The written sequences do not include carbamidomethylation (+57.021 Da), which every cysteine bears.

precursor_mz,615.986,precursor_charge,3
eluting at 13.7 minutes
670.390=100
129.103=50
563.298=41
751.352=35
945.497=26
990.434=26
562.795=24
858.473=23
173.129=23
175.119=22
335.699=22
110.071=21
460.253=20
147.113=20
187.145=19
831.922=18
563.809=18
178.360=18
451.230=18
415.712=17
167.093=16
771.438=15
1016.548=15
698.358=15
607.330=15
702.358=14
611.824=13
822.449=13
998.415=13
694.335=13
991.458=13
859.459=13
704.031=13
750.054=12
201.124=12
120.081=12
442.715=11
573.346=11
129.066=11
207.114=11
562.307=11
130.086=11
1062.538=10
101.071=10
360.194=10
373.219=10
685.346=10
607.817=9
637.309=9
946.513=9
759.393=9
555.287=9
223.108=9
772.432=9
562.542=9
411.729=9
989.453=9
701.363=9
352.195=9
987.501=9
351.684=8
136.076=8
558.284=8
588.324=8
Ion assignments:
670.390  y6
175.119  y1
335.699  y6++
460.253  y4
702.358  b6
373.219  y3
685.346  b14-NH3++
637.309  b13++
351.684  b6++
136.076  immonium Y
Peptide: GPRDLYGVSSSGPLSPTR
ID confidence: high, 90%
Chemical formula: C79H128N24O27
Explained intensity: 21%
Backbone bonds with an ion: 6 of 17
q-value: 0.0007
Neutral mass: 1844.936 Da
Residues the ladder does not order: G1-Y6, G7-G12, P16-T17

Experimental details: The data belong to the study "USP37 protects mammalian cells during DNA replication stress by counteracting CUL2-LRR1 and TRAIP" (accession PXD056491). The sample analysed here came from Mus musculus. Sample conditions: strain: mouse embryonic stem cells; material: cells; extract: IgG pull-down (TAP tag). Digestion enzyme: trypsin. The data come from Q Exactive.